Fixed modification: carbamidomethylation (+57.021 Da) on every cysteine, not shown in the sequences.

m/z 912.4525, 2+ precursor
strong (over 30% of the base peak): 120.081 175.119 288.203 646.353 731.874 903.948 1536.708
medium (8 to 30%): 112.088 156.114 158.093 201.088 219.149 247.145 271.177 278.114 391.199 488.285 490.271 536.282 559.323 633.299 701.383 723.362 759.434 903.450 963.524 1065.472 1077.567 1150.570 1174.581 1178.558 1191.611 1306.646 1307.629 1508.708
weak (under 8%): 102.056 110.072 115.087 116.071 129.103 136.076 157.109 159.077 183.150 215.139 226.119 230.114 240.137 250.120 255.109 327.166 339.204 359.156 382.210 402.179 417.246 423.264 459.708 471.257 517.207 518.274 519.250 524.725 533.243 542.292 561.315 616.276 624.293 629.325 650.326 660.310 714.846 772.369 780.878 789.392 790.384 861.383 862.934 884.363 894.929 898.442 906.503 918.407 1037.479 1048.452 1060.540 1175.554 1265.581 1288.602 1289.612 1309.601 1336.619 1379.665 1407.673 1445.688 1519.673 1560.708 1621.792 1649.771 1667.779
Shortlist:
1. VFDRDNNGFISAAELR (0.99)
Modified residues: none | Theoretical neutral mass: 1822.8962 Da | Mass error: -3.2 ppm | Cleavages seen: 15 of 15 | Protein: Calmodulin (cmd-1, P61859) | Protein positions: 92-107 | Neutral mass: 1822.890 Da | Stretches of unproven order: none
Peaks accounted for: 102.056 is E immonium | 112.088 is R-NH3 immonium | 120.081 is F immonium | 157.109 is y1-H2O | 158.093 is y1-NH3 | 159.077 is int(SA) | 175.119 is y1 | 201.088 is int(AE) | 219.149 is a2 | 230.114 is int(SAA) | 247.145 is b2 | 271.177 is y2-NH3 | 288.203 is y2 | 359.156 is int(SAAE) | 417.246 is y3 | 459.708 is b8^2 | 471.257 is y4-NH3 | 488.285 is y4 | 518.274 is b4 | 524.725 is b9-NH3^2 | 533.243 is b9^2 | 542.292 is y5-NH3 | 559.323 is y5 | 616.276 is b5-NH3 | 624.293 is b11-H2O^2 | 629.325 is y6-NH3 | 633.299 is b5 | 646.353 is y6 | 660.310 is b12-NH3^2 | 723.362 is y13-NH3^2 | 731.874 is y13^2 | 759.434 is y7 | 780.878 is y14-NH3^2 | 789.392 is y14^2 | 861.383 is b7 | 862.934 is y15^2 | 903.450 is precursor-H2O^2 | 903.948 is precursor-NH3^2 | 906.503 is y8 | 918.407 is b8 | 963.524 is y9 | 1037.479 is a9 | 1048.452 is b9-NH3 | 1060.540 is y10-NH3 | 1065.472 is b9 | 1077.567 is y10 | 1150.570 is a10 | 1174.581 is y11-NH3 | 1178.558 is b10 | 1191.611 is y11 | 1265.581 is b11 | 1289.612 is y12-NH3 | 1306.646 is y12 | 1336.619 is b12 | 1379.665 is a13 | 1407.673 is b13 | 1508.708 is a14 | 1519.673 is b14-NH3 | 1536.708 is b14 | 1621.792 is a15 | 1649.771 is b15

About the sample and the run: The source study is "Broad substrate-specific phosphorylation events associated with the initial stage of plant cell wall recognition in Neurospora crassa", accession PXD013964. Sample from Neurospora crassa. Sample conditions: strain: FGSC 2489; genotype: wild type; medium: Vogel's salts, pre-grown on 2% sucrose; treatment: D-galacturonic acid + L-rhamnose; dose: 1 mM each; time: 2 minute. Enzyme: trypsin. MS/MS acquired on Q Exactive.